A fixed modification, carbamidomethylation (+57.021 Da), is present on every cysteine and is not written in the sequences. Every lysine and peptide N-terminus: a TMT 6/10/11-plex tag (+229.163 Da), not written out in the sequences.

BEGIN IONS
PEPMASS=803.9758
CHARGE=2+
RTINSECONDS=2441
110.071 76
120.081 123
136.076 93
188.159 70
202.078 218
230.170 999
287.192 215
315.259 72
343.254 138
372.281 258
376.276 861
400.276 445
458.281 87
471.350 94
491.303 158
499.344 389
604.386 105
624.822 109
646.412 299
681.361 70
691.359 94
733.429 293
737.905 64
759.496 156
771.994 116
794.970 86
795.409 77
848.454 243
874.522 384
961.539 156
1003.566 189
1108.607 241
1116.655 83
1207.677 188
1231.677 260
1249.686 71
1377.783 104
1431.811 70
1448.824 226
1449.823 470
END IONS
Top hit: GIVFIDEIDK [99%]
Modifications: only the fixed ones | Formula: C69[13C]8H125N13[15N]2O21 | Calculated monoisotopic mass: 1605.9384 Da | Precursor mass error: -0.8 ppm | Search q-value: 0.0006 | Precursor neutral mass: 1605.937 Da
Interpreted peaks: 376.276 y1; 491.303 y2; 604.386 y3; 733.429 y4; 848.454 y5; 961.539 y6; 1108.607 y7; 1207.677 y8; 287.192 b1; 400.276 b2; 499.344 b3; 646.412 b4; 759.496 b5; 874.522 b6; 1003.566 b7; 1116.655 b8; 1231.677 b9; 372.281 a2; 471.350 a3; 794.970 precursor-H2O++; 120.081 F immonium; 230.170 cleaved tag

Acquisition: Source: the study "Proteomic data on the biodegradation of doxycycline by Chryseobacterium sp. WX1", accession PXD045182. Source organism: Chryseobacterium sp. P567. Sample conditions: strain: WX1; material: cells; time: 24 h; medium: doxycycline degradation medium. The peptides come from proteins digested with trypsin. The spectra come from Orbitrap Exploris 480, and fragmentation was by HCD.